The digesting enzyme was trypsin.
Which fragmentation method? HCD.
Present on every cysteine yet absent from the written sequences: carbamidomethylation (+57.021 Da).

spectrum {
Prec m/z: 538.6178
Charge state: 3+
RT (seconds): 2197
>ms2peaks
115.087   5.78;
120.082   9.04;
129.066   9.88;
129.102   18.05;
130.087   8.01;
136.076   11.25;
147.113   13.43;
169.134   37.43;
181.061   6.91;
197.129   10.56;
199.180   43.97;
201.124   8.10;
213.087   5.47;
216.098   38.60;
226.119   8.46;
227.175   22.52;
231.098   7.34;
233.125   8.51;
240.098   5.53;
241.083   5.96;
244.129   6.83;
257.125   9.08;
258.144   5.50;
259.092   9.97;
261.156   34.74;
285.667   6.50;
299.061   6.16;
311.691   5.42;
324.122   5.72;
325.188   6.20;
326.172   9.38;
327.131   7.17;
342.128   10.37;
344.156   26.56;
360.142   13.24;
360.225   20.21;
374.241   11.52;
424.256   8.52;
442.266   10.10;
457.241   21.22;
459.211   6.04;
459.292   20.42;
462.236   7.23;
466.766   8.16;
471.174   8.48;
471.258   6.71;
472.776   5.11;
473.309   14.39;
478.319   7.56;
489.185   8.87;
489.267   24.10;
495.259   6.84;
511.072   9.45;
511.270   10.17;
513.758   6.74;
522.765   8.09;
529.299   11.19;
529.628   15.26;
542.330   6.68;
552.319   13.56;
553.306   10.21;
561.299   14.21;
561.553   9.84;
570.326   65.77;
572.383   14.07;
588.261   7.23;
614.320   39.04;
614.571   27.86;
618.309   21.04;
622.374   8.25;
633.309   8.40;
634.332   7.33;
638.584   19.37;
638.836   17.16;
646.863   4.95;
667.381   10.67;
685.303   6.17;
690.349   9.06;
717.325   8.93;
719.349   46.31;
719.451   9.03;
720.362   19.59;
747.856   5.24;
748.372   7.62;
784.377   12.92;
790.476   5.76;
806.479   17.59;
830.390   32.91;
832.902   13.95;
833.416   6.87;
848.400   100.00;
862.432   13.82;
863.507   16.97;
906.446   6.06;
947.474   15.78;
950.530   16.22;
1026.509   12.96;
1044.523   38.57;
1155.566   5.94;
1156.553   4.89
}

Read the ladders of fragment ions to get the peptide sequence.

Neutral mass 1612.832 Da (precursor m/z 538.6178, 3+).

y ladder from the C-terminus, baseline water + proton = 19.018:
y1 147.113: +128.095 = K
y2 261.156: +114.043 = N
y3 360.225: +99.069 = V
y4 489.267: +129.042 = E
y5 618.309: +129.042 = E
y7 848.400: +230.091 = a gap, perhaps E + T, or M + V
y8 947.474: +99.074 = V
y9 1044.523: +97.049 = P
Taking the last y ion from MH+ leaves 569.32 = a stretch that the mass alone does not identify

b series read N-terminus first; origin at a proton (1.007):
b2 227.175: +226.168 = maybe L/I + L/I
b4 442.266: +215.091 = a gap, perhaps N + T, or Q + S
b5 570.326: +128.060 = Q
b6 667.381: +97.055 = P

Combined: [226.168 Da][215.091 Da]QPV[230.091 Da]EEVNK. These steps give only the mass of each gap.

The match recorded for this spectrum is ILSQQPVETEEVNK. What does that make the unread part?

226.168: IL, 226.168 by calculation
215.091: SQ, 215.091 by calculation
230.091: ET, 230.090 by calculation
Calculated mass 1612.831 Da; observed 1612.832 Da.

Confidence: almost certain, 99%
Ion assignments:
129.102,y1-H2O
130.087,y1-NH3
147.113,y1
169.134,int(PV-CO)
197.129,int(PV)
199.180,a2
201.124,int(LS)
213.087,int(ET-H2O)
216.098,int(SQ)
226.119,int(QP)
227.175,b2
231.098,int(ET)
241.083,int(EE-H2O)
244.129,y2-NH3
257.125,int(QQ)
259.092,int(EE)
261.156,y2
325.188,int(QPV)
326.172,int(PVE)
342.128,int(ETE-H2O)
344.156,int(SQQ)
360.142,int(ETE)
360.225,y3
424.256,b4-H2O
442.266,b4
457.241,int(LSQQ)
459.211,int(VETE)
471.258,y4-H2O
489.185,int(ETEE)
489.267,y4
513.758,y9-H2O++
522.765,y9++
542.330,a5
552.319,b5-H2O
570.326,b5
618.309,y5
667.381,b6
685.303,int(PVETEE)
830.390,y7-H2O
848.400,y7
947.474,y8
1026.509,y9-H2O
1044.523,y9